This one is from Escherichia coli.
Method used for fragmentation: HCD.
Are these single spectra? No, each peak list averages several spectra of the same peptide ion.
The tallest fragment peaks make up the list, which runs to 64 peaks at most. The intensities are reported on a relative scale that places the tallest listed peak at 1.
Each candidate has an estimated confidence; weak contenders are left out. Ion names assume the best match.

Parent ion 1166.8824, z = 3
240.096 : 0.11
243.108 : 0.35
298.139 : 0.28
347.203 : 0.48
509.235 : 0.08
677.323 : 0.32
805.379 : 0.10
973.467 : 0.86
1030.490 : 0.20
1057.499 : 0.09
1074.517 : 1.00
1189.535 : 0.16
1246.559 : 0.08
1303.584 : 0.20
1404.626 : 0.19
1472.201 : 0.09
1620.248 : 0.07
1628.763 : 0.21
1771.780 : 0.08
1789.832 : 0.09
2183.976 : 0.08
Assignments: b2 243.108, int. PAE 298.139, y3 347.203, y7 677.323, y8 805.379, y10 973.467, y11-NH3 1057.499, y11 1074.517, y12 1189.535, y13 1246.559, y14 1303.584, y15 1404.626, y32-NH3^2 1620.248, y32^2 1628.763, y18-NH3 1771.780
ID: NQPAEQTTTTTTHTVVQQQTGGN[Deamidated]TPAQGGTDATR
P(correct): 0.90
PTMs: deamidation on N23
Formula: C140H228N46O59
Calculated mass: 3497.6255 Da